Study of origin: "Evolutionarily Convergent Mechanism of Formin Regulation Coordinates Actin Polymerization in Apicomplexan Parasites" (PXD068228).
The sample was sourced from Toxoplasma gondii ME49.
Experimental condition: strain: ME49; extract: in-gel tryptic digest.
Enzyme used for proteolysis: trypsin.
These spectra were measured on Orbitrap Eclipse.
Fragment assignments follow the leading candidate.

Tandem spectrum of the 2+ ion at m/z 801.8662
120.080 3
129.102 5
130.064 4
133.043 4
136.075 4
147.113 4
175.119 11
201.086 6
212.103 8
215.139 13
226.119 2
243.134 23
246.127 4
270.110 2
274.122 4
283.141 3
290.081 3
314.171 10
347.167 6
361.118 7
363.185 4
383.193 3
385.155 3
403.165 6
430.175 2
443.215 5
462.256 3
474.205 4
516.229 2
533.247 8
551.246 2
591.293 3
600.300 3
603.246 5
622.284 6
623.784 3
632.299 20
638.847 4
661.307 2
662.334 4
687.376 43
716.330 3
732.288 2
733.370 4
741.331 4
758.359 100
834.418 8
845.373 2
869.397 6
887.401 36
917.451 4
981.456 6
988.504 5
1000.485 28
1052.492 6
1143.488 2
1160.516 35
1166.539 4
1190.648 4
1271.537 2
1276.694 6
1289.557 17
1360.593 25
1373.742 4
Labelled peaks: {"immonium C(cam)": 133.04, "y_1": 175.12, "EA internal": 201.09, "a_2": 215.14, "PQ internal": 226.12, "b_2": 243.13, "C(cam)L-CO internal": 246.13, "C(cam)L internal": 274.12, "EC(cam) internal": 290.08, "b_3": 314.17, "y_3": 347.17, "AEC(cam) internal": 361.12, "EC(cam)L-H2O internal": 385.16, "EC(cam)L internal": 403.17, "b_4": 443.22, "AEC(cam)L internal": 474.21, "y_4": 533.25, "b_5": 603.25, "y_5": 661.31, "b_6": 716.33, "y_6-NH3": 741.33, "y_6": 758.36, "b_7": 845.37, "y_7-H2O": 869.40, "y_7": 887.40, "y_8": 1000.49, "y_9-NH3": 1143.49, "y_9": 1160.52, "y_10-H2O": 1271.54, "y_10": 1289.56, "y_11": 1360.59}
What it could be:
1. LEAEC(cam)LEPQWGDR (firm, 99%)
Molecular formula: C68H103N19O24S | Bond coverage: 10 of 12 | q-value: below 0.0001 | Protein match: Preprotein translocase subunit Sec66 (TGME49_224960, S8F0K5) | Protein positions: 163-175 | Taxon: Toxoplasma gondii | Measured neutral mass: 1601.718 Da